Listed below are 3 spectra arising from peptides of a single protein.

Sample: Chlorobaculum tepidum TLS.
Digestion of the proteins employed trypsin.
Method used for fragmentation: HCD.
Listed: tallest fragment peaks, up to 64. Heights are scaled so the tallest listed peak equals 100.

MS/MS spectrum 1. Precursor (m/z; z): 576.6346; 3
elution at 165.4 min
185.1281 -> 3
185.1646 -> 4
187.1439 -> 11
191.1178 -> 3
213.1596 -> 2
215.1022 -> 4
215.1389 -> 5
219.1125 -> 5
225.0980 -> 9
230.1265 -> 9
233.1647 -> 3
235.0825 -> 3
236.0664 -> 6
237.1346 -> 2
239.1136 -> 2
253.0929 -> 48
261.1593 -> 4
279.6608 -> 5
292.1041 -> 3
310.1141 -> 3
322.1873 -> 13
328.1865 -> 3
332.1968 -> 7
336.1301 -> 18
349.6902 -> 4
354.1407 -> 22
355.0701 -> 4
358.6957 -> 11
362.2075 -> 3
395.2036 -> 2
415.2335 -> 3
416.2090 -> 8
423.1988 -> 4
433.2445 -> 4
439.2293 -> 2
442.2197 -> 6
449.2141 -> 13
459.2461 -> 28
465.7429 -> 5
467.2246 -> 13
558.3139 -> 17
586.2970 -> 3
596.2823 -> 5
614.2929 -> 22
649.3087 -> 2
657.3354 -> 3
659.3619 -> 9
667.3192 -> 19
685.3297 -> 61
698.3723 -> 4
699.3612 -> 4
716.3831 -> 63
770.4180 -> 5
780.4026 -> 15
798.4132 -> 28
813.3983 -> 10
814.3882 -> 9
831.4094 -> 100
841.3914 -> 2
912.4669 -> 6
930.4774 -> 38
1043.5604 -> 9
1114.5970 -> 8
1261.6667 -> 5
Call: DHTIFALVDGTVHFR (0.99)
Peaks accounted for:
AL internal: 185.1281
LV-CO internal: 185.1646
TI-CO internal: 187.1439
FA-CO internal: 191.1178
LV internal: 213.1596
VD internal: 215.1022
TI internal: 215.1389
FA internal: 219.1125
a2: 225.0980
y3++: 230.1265
IF-CO internal: 233.1647
b2-H2O: 235.0825
VH internal: 237.1346
HT internal: 239.1136
b2: 253.0929
IF internal: 261.1593
y4++: 279.6608
y2: 322.1873
LVD internal: 328.1865
IFA internal: 332.1968
b3-H2O: 336.1301
y6-H2O++: 349.6902
b3: 354.1407
y6++: 358.6957
TIF internal: 362.2075
GTVH internal: 395.2036
y7++: 416.2090
TIFA internal: 433.2445
a4: 439.2293
y3-NH3: 442.2197
b4-H2O: 449.2141
y3: 459.2461
y8++: 465.7429
b4: 467.2246
y4: 558.3139
a5: 586.2970
b5-H2O: 596.2823
b5: 614.2929
a6: 657.3354
y5: 659.3619
b6-H2O: 667.3192
b6: 685.3297
y6-H2O: 698.3723
y6-NH3: 699.3612
y6: 716.3831
a7: 770.4180
b7-H2O: 780.4026
b7: 798.4132
y7-H2O: 813.3983
y7-NH3: 814.3882
y7: 831.4094
y8-H2O: 912.4669
y8: 930.4774
y9: 1043.5604
y10: 1114.5970
y11: 1261.6667

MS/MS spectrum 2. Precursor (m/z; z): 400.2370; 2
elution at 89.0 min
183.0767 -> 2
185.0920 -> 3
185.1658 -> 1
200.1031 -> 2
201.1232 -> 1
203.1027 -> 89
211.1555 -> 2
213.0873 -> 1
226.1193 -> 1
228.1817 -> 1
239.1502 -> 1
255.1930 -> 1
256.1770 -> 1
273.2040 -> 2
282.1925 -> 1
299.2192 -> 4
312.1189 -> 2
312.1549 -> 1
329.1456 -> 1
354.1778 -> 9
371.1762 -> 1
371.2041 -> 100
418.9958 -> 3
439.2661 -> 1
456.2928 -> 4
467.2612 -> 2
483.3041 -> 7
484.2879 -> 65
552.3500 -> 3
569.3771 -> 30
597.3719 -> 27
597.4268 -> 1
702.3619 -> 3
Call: RVDIIPS (0.98)
Peaks accounted for:
y2-H2O: 185.0920
y2: 203.1027
a2: 228.1817
b2-NH3: 239.1502
b2: 256.1770
b3-NH3: 354.1778
b3: 371.2041
a4: 456.2928
b4-NH3: 467.2612
b4: 484.2879
a5: 569.3771
b5: 597.3719

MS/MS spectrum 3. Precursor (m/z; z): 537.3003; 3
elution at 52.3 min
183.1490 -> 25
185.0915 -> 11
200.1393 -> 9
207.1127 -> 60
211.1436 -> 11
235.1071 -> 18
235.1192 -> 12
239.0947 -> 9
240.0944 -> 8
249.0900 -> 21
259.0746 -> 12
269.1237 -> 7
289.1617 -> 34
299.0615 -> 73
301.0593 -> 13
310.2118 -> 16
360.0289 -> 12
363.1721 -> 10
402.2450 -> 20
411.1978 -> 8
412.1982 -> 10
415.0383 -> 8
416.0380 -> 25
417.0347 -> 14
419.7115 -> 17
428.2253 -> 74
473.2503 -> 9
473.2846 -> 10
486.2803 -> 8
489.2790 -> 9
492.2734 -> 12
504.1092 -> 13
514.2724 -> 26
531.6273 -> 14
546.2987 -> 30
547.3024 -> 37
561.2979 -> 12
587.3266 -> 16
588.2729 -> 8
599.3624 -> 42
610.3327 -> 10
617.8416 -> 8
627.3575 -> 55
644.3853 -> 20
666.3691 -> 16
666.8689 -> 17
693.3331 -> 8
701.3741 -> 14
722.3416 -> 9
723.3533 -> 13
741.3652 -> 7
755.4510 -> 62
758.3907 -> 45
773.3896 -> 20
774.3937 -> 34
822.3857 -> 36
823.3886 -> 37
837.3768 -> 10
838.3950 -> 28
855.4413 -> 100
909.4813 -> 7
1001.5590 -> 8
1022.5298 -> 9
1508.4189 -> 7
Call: QRGTAIKPGNNAGLGR (0.99)
Peaks accounted for:
PGN internal: 269.1237
y4: 402.2450
y9-NH3++: 419.7115
y9++: 428.2253
y5: 473.2846
a5: 486.2803
y10++: 492.2734
b5: 514.2724
precursor-NH3+++: 531.6273
y6: 587.3266
a6: 599.3624
b6-NH3: 610.3327
b6: 627.3575
y7: 701.3741
y8-NH3: 741.3652
b7: 755.4510
y8: 758.3907
y9: 855.4413

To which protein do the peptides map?
Large ribosomal subunit protein bL27 (rpmA, Q8KCB7).

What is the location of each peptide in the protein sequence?
QRGTAIKPGNNAGLGR (40-55), DHTIFALVDGTVHFR (56-70), RVDIIPS (78-84).

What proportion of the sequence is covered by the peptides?
The sequence coverage is 38 of 84 residues, equal to 45%.